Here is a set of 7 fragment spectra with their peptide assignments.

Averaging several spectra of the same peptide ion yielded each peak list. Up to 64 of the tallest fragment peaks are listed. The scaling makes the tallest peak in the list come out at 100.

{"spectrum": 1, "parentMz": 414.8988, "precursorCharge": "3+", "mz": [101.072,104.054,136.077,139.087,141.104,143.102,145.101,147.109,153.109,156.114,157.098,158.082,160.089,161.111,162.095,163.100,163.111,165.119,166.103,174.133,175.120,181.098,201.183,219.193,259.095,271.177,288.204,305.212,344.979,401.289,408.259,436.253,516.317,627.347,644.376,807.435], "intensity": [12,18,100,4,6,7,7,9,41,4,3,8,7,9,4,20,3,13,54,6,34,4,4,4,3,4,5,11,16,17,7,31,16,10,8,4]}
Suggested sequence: [+304.2054]-MYQDLIR
Match probability: 99%
Mods: an iTRAQ 8-plex tag on the N-terminus
Theoretical neutral mass: 1241.6745 Da
Order taken from the database: none
Matched peaks: 101.07 Q immonium; 104.05 M immonium; 136.08 Y immonium; 175.12 y1; 271.18 y2-NH3; 288.20 y2; 305.21 intact tag; 401.29 y3; 408.26 a1; 436.25 b1; 516.32 y4; 627.35 y5-NH3; 644.38 y5; 807.44 y6

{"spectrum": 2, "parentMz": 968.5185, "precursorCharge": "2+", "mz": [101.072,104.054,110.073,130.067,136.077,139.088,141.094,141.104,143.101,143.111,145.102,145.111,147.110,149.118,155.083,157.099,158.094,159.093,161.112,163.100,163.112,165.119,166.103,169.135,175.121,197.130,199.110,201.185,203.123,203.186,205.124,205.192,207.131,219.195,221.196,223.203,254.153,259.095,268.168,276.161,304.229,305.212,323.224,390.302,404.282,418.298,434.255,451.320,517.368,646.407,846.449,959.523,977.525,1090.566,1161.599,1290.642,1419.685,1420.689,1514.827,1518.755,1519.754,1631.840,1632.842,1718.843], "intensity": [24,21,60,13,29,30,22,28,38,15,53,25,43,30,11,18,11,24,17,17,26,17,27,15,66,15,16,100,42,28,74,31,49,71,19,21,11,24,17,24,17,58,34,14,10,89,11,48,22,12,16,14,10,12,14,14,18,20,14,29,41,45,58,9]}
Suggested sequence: [+304.2054]-IVEEAMIAANIC[+57.0215]AAR
Match probability: 99%
Mods: an iTRAQ 8-plex tag on the N-terminus and carbamidomethylation on C12
Theoretical neutral mass: 1935.0225 Da
Order taken from the database: A8-A14
Matched peaks: 104.05 M immonium; 158.09 y1-NH3; 175.12 y1; 305.21 intact tag; 390.30 a1; 418.30 b1; 517.37 b2; 646.41 b3; 846.45 y8; 959.52 y9; 977.53 b6; 1090.57 y10; 1161.60 y11; 1290.64 y12; 1419.69 y13; 1420.69 y13 isotope; 1518.76 y14; 1519.75 y14 isotope

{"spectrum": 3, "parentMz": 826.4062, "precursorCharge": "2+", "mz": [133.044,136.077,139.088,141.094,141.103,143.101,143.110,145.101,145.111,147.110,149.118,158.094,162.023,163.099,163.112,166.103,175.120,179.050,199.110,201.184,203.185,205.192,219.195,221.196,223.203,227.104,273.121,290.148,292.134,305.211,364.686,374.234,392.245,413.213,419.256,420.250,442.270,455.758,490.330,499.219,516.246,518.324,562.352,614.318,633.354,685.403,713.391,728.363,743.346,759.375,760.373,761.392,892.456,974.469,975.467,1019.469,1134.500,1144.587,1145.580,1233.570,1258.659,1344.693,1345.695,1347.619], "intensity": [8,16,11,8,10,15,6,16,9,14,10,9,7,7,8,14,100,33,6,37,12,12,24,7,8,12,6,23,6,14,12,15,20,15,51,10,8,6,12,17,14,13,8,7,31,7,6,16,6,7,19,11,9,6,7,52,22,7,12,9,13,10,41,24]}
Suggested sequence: [+304.2054]-NVN[+0.9840]GAMPFPEDR
Match probability: 99%
Mods: an iTRAQ 8-plex tag on the N-terminus and deamidation on N3
Theoretical neutral mass: 1650.7979 Da
Order taken from the database: G4-M6, P7-F8, P9-E10
Matched peaks: 158.09 y1-NH3; 175.12 y1; 199.11 internal-PE-CO; 227.10 internal-PE; 273.12 y2-NH3; 290.15 y2; 305.21 intact tag; 419.26 b1; 490.33 a2; 499.22 y4-NH3; 516.25 y4; 518.32 b2; 633.35 b3; 743.35 y6-NH3; 760.37 y6; 892.46 b6; 1019.47 y9; 1134.50 y10; 1233.57 y11

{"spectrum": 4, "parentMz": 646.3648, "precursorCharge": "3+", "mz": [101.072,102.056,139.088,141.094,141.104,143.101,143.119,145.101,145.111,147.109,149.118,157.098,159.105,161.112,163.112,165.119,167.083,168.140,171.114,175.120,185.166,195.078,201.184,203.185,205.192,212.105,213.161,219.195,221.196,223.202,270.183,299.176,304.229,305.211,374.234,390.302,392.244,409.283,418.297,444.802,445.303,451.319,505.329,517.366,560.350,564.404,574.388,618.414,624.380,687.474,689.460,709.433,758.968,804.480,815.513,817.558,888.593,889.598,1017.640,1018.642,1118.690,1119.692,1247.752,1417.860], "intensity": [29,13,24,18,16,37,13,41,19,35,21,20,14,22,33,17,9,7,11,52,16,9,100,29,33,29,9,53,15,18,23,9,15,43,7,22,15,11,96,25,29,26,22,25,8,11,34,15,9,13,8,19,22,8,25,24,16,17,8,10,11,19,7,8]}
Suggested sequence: [+304.2054]-SLIADEDNPNLK[+304.2054]
Match probability: 90%
Mods: an iTRAQ 8-plex tag on the N-terminus and an iTRAQ 8-plex tag on K12
Theoretical neutral mass: 1936.0727 Da
Order taken from the database: A4-D5, E6-N10
Matched peaks: 102.06 E immonium; 305.21 intact tag; 392.24 b1; 451.32 y1; 505.33 b2; 564.40 y2; 618.41 b3; 804.48 b5

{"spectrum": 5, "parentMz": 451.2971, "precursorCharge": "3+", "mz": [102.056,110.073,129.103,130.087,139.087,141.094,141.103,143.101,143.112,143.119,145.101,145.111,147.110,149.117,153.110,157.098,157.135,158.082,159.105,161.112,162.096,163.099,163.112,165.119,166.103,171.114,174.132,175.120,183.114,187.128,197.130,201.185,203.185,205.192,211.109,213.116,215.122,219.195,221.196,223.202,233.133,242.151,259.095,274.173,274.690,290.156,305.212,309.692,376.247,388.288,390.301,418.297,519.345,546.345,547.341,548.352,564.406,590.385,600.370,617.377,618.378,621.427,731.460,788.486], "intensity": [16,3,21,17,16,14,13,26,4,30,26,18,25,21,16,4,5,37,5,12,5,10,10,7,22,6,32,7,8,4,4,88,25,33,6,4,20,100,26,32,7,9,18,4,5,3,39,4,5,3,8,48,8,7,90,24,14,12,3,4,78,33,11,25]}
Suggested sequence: [+304.2054]-LEALGIK[+304.2054]
Match probability: 99%
Mods: an iTRAQ 8-plex tag on the N-terminus and an iTRAQ 8-plex tag on K7
Theoretical neutral mass: 1350.8696 Da
Order taken from the database: I6-K7
Matched peaks: 102.06 E immonium; 242.15 internal-ALG; 305.21 intact tag; 390.30 a1; 418.30 b1; 519.35 a2; 547.34 b2; 548.35 b2 isotope; 564.41 y2; 590.39 a3; 600.37 b3-H2O; 618.38 b3; 621.43 y3; 731.46 b4; 788.49 b5

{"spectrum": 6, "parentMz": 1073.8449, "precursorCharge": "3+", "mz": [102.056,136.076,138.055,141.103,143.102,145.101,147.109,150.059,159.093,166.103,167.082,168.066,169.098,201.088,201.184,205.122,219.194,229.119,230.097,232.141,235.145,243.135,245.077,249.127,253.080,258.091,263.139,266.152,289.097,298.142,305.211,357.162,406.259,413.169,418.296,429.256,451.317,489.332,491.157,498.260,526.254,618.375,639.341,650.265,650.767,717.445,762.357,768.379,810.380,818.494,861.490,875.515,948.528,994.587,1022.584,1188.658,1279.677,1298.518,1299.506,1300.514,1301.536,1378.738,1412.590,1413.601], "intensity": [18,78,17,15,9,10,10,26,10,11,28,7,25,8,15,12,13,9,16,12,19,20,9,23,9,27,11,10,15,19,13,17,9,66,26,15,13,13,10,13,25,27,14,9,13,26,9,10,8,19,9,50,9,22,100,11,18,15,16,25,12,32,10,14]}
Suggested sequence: [+304.2054]-LAEVTGFPC[+57.0215]VPAEDLIEATSDC[+57.0215]GAYVM
Match probability: 90%
Mods: an iTRAQ 8-plex tag on the N-terminus, carbamidomethylation on C9 and carbamidomethylation on C22
Theoretical neutral mass: 3218.5128 Da
Order taken from the database: P8-C9, P11-Y25
Matched peaks: 102.06 E immonium; 136.08 Y immonium; 150.06 y1; 249.13 y2; 289.10 internal-C[+57.0215]GA; 298.14 internal-PAE; 305.21 intact tag; 357.16 internal-PC[+57.0215]V; 413.17 internal-PAED; 418.30 b1; 489.33 b2; 526.25 internal-PAEDL; 618.38 b3; 639.34 internal-PAEDLI; 717.45 b4; 818.49 b5; 875.52 b6; 994.59 a7; 1022.58 b7; 1279.68 b9; 1378.74 b10

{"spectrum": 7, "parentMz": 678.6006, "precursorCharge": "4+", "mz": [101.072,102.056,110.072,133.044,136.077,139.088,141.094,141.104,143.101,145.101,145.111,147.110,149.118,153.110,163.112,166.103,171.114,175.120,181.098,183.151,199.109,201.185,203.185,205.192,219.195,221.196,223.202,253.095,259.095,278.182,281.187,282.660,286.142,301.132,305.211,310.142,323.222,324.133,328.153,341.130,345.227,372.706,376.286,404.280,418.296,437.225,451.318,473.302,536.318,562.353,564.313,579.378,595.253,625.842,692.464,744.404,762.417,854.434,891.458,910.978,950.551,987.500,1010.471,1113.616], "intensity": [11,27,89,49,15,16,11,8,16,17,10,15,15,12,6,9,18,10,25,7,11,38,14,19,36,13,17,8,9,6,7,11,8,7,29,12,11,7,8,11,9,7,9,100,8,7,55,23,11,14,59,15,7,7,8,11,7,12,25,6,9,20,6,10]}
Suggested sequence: [+304.2054]-VC[+57.0215]PTELGDVADHYEELQK[+304.2054]
Match probability: 99%
Mods: an iTRAQ 8-plex tag on the N-terminus, carbamidomethylation on C2 and an iTRAQ 8-plex tag on K18
Theoretical neutral mass: 2710.3734 Da
Order taken from the database: P3-T4, G7-D11
Matched peaks: 101.07 Q immonium; 102.06 E immonium; 110.07 H immonium; 133.04 C(cam) immonium; 136.08 Y immonium; 171.11 internal-LG; 181.10 internal-PT-H2O; 199.11 internal-PT; 253.10 internal-DH; 259.10 internal-EE; 286.14 internal-LGD; 301.13 internal-HY; 305.21 intact tag; 310.14 internal-PTE-H2O; 324.13 internal-ADH; 328.15 internal-PTE; 376.29 a1; 404.28 b1; 451.32 y1; 536.32 a2; 562.35 y2-NH3; 564.31 b2; 579.38 y2; 625.84 y7++; 692.46 y3; 744.40 b4-H2O; 762.42 b4; 854.43 y12++; 891.46 b5; 910.98 y13++; 950.55 y5; 1010.47 b15++; 1113.62 y6

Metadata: Sample source (organism): Escherichia coli. Fragmentation | HCD.